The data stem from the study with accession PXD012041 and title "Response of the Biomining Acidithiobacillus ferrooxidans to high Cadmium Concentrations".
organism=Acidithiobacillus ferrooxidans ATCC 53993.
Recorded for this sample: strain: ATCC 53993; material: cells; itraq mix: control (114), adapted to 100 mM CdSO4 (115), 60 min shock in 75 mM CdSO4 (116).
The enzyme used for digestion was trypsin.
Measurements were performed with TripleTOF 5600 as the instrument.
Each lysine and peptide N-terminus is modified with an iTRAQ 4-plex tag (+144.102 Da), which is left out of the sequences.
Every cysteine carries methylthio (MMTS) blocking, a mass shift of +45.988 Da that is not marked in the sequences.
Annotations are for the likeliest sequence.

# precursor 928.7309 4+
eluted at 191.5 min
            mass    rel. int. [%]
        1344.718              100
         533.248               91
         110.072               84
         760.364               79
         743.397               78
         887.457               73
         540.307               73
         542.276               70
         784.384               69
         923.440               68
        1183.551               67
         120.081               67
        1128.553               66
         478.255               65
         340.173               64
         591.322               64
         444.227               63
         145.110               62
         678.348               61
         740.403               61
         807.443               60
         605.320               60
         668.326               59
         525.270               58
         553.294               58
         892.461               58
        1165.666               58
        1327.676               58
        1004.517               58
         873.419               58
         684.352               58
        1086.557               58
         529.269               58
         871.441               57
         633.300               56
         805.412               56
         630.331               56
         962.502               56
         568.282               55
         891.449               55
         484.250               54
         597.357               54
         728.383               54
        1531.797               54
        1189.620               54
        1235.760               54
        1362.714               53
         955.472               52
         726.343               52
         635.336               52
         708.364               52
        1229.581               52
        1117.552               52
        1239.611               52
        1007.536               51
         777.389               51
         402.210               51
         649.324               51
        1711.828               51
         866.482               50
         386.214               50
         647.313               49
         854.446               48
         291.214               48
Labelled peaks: 1086.557 y(10)+, 1531.797 y(14)+, 402.210 b(2)+ +EQ, 533.248 b(3)+ +M, 743.397 b(5)+ +PL, 871.441 b(6)+ +Q, 1128.553 b(9)+ +DAA, 1229.581 b(10)+ +T, 110.072 imm(H), 120.081 imm(F), 145.110 tag ion
ID: EQMPLQDAATGIIGQLLDAAGLQFGSIHGYVTPR
Certainty: possible
Could also be: none
Neutral mass: 3710.894 Da